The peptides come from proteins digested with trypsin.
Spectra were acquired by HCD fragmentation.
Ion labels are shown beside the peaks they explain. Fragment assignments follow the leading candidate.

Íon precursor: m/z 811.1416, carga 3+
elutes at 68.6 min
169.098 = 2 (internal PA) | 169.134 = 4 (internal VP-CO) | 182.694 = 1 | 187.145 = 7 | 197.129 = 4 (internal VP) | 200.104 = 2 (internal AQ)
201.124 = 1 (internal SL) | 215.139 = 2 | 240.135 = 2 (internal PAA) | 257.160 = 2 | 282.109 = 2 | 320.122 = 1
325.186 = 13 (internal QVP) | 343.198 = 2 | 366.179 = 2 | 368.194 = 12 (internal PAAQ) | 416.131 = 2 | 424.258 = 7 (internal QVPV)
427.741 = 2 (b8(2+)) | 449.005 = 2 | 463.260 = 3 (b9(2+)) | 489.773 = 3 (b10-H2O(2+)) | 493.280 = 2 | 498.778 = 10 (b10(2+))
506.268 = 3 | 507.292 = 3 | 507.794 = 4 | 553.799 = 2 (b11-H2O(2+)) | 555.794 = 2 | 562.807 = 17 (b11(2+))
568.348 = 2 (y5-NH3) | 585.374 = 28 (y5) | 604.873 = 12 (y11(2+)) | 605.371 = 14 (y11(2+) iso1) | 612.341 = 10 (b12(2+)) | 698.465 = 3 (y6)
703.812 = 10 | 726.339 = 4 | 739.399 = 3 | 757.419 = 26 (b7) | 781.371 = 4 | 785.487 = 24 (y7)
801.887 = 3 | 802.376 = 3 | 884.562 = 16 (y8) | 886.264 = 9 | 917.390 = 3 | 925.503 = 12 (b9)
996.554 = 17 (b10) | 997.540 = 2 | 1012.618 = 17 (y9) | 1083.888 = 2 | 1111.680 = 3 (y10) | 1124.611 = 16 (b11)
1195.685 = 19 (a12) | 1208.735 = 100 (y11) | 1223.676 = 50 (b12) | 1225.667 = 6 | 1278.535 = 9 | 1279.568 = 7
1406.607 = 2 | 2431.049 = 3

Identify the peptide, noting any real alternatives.
ESLR[Methyl]GSIPAAQVPVQVSIPSLIR (confidence 0.99)

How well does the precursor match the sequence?
The calculated value is m/z 811.1392, and the resulting error is +2.9 ppm.